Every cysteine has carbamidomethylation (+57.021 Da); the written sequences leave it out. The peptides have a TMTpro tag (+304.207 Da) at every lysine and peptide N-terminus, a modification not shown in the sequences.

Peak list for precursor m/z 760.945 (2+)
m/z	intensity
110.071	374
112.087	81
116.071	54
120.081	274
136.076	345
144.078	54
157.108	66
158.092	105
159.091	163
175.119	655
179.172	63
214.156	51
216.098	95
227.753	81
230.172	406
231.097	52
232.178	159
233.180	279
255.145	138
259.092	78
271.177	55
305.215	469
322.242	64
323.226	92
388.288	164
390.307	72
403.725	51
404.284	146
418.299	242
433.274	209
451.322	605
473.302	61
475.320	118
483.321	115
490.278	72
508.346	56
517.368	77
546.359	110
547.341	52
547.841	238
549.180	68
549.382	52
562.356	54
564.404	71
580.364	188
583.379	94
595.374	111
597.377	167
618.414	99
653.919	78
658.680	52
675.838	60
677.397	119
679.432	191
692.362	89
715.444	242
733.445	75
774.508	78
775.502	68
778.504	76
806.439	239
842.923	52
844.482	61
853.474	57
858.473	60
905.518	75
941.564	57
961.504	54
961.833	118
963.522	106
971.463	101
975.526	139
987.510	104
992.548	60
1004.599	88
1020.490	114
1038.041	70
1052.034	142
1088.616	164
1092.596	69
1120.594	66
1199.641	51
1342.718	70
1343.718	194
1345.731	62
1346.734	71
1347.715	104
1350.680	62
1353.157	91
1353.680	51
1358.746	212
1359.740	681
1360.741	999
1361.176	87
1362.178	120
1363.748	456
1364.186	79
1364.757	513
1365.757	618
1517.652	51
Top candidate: QLMEVSQLLR [high]
Elemental formula: C60[13C]7H118N16[15N]2O19S | Bond coverage: 8 of 9 | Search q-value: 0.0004 | Taxon: Homo sapiens | Precursor neutral mass: 1519.875 Da
Annotation: 112.087 is Imm-R-NH3, 157.108 is y(1)-H2O+, 158.092 is y(1)-NH3+, 175.119 is y(1)+, 271.177 is y(2)-NH3+, 305.215 is cleaved tag, 433.274 is b(1)+, 546.359 is b(2)+, 677.397 is b(3)+, 715.444 is y(6)+, 806.439 is b(4)+, 844.482 is y(7)+, 905.518 is b(5)+, 975.526 is y(8)+, 992.548 is b(6)+, 1088.616 is y(9)+, 1092.596 is a(7)+, 1120.594 is b(7)+

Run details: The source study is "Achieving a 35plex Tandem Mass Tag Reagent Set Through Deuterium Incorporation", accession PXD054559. In terms of species, the sample is from Homo sapiens. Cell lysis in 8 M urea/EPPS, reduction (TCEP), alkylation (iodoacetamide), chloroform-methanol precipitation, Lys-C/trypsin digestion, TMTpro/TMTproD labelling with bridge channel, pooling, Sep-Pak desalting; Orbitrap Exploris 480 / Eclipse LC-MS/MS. Sample details: material: cells. Digestion of the proteins employed trypsin. For these spectra the fragmentation method was HCD.